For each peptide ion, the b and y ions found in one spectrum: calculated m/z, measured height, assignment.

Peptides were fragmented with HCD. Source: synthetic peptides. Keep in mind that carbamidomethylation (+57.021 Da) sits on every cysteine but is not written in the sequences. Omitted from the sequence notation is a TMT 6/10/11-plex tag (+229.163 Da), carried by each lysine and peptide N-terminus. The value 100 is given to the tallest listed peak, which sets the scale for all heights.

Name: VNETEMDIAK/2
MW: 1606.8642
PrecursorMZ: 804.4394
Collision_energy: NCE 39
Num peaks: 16
329.239 55 b1
376.276 100 y1
443.282 27 b2
447.313 41 y2
560.397 71 y3
572.324 40 b3
673.372 34 b4
675.424 19 y4
802.414 41 b5
806.464 23 y5
933.455 17 b6
1036.555 16 y7
1048.482 91 b7
1161.566 15 b8
1232.603 18 b9
1279.640 18 y9

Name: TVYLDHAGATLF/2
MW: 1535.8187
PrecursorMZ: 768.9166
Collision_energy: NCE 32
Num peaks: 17
279.170 3 y2
331.218 4 b1
430.286 7 b2
479.763 71 b6^2+
515.282 50 b7^2+
543.793 100 b8^2+
579.314 75 y6
593.350 12 b3
629.835 40 b10^2+
686.377 12 b11^2+
706.434 12 b4
716.373 3 y7
821.461 96 b5
958.520 18 b6
1029.557 7 b7
1086.578 4 b8
1157.615 3 b9

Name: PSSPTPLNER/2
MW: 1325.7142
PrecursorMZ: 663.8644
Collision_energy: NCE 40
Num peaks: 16
175.119 100 y1
304.162 13 y2
414.255 40 b2
418.204 10 y3
501.287 61 b3
531.289 5 y4
598.340 2 b4
628.341 31 y5
699.387 69 b5
729.389 3 y6
796.440 2 b6
826.442 35 y7
909.524 10 b7
913.474 12 y8
1000.506 13 y9
1023.567 6 b8

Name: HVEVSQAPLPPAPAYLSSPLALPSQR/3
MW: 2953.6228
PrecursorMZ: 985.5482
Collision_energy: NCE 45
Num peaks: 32
175.119 32 y1
184.118 1 b1^2+
233.652 3 b2^2+
298.174 29 b3^2+
303.178 4 y2
347.708 14 b4^2+
367.229 90 b1
390.210 3 y3
391.224 6 b5^2+
455.253 5 b6^2+
466.298 52 b2
487.262 26 y4
490.772 5 b7^2+
539.298 1 b8^2+
595.340 100 b3
600.346 10 y5
671.383 7 y6
694.409 32 b4
728.411 2 b12^2+
781.441 22 b5
784.468 4 y7
881.520 23 y8
909.499 22 b6
968.552 8 y9
980.536 16 b7
1037.562 1 b18^2+
1055.584 11 y10
1077.589 2 b8
1168.668 6 y11
1331.732 2 y12
1402.769 1 y13
1499.822 3 y14

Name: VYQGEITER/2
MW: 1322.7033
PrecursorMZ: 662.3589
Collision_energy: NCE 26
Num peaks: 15
175.119 100 y1
304.162 8 y2
329.239 72 b1
405.209 6 y3
492.302 21 b2
518.293 40 y4
620.361 27 b3
677.382 7 b4
704.357 18 y6
806.425 65 b5
832.416 17 y7
919.509 32 b6
995.479 78 y8
1020.556 19 b7
1149.599 57 b8

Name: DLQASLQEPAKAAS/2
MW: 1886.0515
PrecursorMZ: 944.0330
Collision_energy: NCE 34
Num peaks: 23
345.197 100 b1
458.281 43 b2
586.340 58 b3
605.382 16 y4
657.377 30 b4
676.419 4 y5
744.409 28 b5
773.472 60 y6
820.475 29 b11^2+
855.993 20 b12^2+
857.493 14 b6
891.512 14 b13^2+
902.514 12 y7
985.552 18 b7
1030.573 8 y8
1114.594 24 b8
1143.657 6 y9
1211.647 1 b9
1230.689 9 y10
1282.684 3 b10
1301.726 7 y11
1429.785 3 y12
1542.869 2 y13

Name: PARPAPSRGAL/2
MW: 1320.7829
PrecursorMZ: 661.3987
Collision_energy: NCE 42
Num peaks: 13
132.102 12 y1
203.139 8 y2
398.260 20 b2
453.772 5 b7^2+
503.294 5 y5
531.822 35 b8^2+
554.361 22 b3
560.333 10 b9^2+
595.851 25 b10^2+
600.346 12 y6
722.451 8 b5
768.436 100 y8
906.536 10 b7

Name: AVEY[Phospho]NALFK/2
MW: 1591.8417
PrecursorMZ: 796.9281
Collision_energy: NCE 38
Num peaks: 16
301.207 97 b1
376.276 100 y1
400.276 62 b2
523.344 73 y2
529.318 50 b3
636.428 40 y3
707.465 23 y4
772.348 21 b4
821.508 21 y5
886.391 34 b5
957.428 42 b6
1064.538 12 y6
1070.512 33 b7
1193.581 10 y7
1217.581 17 b8
1292.649 11 y8

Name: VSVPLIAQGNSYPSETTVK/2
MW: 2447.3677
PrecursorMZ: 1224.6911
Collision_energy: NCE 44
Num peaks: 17
329.239 51 b1
376.276 30 y1
416.271 100 b2
475.344 12 y2
515.339 46 b3
576.392 9 y3
612.392 8 b4
677.440 7 y4
725.476 21 b5
806.482 2 y5
838.560 7 b6
893.514 2 y6
909.597 4 b7
990.567 16 y7
1037.656 1 b8
1153.630 1 y8
1240.662 1 y9

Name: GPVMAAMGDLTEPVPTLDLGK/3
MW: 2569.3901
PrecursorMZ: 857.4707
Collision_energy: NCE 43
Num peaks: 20
287.192 13 b1
376.276 33 y1
384.244 5 b2
433.297 60 y2
483.313 43 b3
486.800 10 y7^2+
546.381 52 y3
614.353 72 b4
661.408 34 y4
685.390 75 b5
756.428 100 b6
774.492 23 y5
875.540 11 y6
887.468 21 b7
944.490 17 b8
972.593 62 y7
1059.516 65 b9
1168.714 15 y9
1172.600 5 b10
1402.691 7 b12

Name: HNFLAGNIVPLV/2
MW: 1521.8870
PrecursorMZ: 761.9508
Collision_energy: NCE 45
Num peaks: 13
231.170 35 y2
328.223 26 y3
367.229 46 b1
435.245 13 b6^2+
481.272 71 b2
492.267 2 b7^2+
548.809 2 b8^2+
628.340 100 b3
741.424 53 b4
812.462 26 b5
869.483 28 b6
983.526 74 b7
1096.610 6 b8

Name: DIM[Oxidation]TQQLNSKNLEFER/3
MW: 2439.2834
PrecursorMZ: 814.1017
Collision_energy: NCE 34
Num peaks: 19
175.119 100 y1
304.162 7 y2
345.197 86 b1
451.230 50 y3
458.281 36 b2
580.273 7 y4
582.832 7 y7^2+
605.317 14 b3
626.348 14 y8^2+
683.370 21 y9^2+
693.357 7 y5
739.912 14 y10^2+
803.941 14 y11^2+
807.400 14 y6
834.423 14 b5
867.970 43 y12^2+
918.494 14 y13^2+
995.538 14 b13^2+
1133.593 14 b15^2+

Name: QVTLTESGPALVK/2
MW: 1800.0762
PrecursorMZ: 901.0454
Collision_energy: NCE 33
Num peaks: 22
358.229 89 b1
376.276 100 y1
457.297 65 b2
475.344 41 y2
558.345 50 b3
588.428 23 y3
659.465 3 y4
671.429 41 b4
756.518 31 y5
772.477 25 b5
813.540 31 y6
900.572 93 y7
988.551 20 b7
1029.614 17 y8
1045.573 20 b8
1130.662 28 y9
1213.663 11 b10
1243.746 12 y10
1326.747 12 b11
1344.794 19 y11
1425.815 10 b12
1443.862 10 y12